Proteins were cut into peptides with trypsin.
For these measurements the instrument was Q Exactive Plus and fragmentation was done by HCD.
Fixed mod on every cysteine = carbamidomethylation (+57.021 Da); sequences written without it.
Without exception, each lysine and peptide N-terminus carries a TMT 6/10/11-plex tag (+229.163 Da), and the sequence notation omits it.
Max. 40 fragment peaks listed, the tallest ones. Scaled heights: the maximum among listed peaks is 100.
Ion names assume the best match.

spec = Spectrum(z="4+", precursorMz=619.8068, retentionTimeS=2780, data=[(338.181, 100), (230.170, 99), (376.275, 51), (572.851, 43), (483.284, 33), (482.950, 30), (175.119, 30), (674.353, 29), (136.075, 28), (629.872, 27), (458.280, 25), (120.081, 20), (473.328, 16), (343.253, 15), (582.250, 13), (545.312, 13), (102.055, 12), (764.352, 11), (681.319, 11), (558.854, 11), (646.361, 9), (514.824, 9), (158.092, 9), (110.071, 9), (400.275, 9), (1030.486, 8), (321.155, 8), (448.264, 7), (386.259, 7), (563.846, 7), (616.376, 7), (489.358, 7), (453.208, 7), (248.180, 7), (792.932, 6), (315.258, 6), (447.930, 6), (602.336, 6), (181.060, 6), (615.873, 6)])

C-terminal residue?
Arginine, symbol R.

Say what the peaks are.
175.119 is y(1); 338.181 is y(2); 453.208 is y(3); 582.250 is y(4); 681.319 is y(5); 343.253 is b(1); 458.280 is b(2); 545.312 is b(3); 674.353 is b(4); 572.851 is b(6)^2; 629.872 is b(7)^2; 158.092 is y(1)-NH3; 321.155 is y(2)-NH3; 764.352 is y(6)-CH4SO; 563.846 is b(6)-H2O^2; 315.258 is a(1); 646.361 is a(4); 102.055 is immonium E; 136.075 is immonium Y; 230.170 is cleaved tag

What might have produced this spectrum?
* LDSELKNM[Oxidation]QDM[Oxidation]VEDYR, probability 99%

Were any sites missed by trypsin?
Yes, 1: after K6.

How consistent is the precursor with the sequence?
The error is -1.9 ppm relative to the theoretical m/z of 619.8080.

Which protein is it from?
Keratin, type II cytoskeletal 1 (KRT1, P04264, Homo sapiens), residues 252 to 267.

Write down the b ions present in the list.
b1, b2, b3, b4, b6 and b7.